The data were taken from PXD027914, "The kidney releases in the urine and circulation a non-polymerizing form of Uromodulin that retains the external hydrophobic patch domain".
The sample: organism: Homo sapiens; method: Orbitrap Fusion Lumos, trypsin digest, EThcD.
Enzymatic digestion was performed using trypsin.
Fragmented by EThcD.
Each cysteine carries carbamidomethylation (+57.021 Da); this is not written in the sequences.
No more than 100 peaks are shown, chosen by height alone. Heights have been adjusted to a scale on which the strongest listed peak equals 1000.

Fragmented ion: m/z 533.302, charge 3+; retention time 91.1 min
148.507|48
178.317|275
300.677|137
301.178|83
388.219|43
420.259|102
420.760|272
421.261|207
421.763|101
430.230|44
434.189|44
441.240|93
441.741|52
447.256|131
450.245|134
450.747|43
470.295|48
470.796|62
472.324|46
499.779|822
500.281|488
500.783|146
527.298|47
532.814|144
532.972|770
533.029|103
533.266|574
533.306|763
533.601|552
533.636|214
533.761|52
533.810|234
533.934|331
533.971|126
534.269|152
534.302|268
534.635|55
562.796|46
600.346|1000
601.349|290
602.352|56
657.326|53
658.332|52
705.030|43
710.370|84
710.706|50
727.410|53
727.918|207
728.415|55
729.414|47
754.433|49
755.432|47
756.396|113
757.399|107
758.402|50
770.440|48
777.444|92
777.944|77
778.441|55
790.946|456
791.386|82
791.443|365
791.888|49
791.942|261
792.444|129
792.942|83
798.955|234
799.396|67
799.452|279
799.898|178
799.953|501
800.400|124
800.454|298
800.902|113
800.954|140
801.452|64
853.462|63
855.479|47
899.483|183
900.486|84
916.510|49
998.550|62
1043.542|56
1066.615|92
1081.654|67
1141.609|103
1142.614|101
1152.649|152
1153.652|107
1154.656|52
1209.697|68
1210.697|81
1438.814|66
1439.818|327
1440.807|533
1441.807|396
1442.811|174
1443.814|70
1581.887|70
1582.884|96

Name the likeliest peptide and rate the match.
TNLTSPITAVPSLQR (prob. 99%)

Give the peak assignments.
300.677 y5++, 301.178 y5++ isotope, 430.230 b4, 447.256 c4, 527.298 prec-H2O+++, 533.306 prec+++, 533.636 prec+++ isotope, 600.346 y5, 601.349 y5 isotope, 602.352 y5 2nd isotope, 710.370 b7-NH3, 754.433 z7, 755.432 z7 isotope, 799.452 prec++, 799.953 prec++ isotope, 800.454 prec++ 2nd isotope, 800.954 prec++ 3rd isotope, 855.479 z8, 899.483 b9, 900.486 b9 isotope, 916.510 c9, 998.550 b10, 1152.649 z11, 1153.652 z11+H, 1154.656 z11+H isotope, 1440.807 c14, 1441.807 c14 isotope, 1442.811 c14 2nd isotope, 1443.814 c14 3rd isotope

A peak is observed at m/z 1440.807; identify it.
m/z 1440.807 is identified as c14, representing the first 14 residues (TNLTSPITAVPSLQ), charge 1+.

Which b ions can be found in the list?
b4, b9 and b10.

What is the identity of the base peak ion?
Peak at m/z 600.346, assigned y5: the last 5 residues (PSLQR), charge 1+.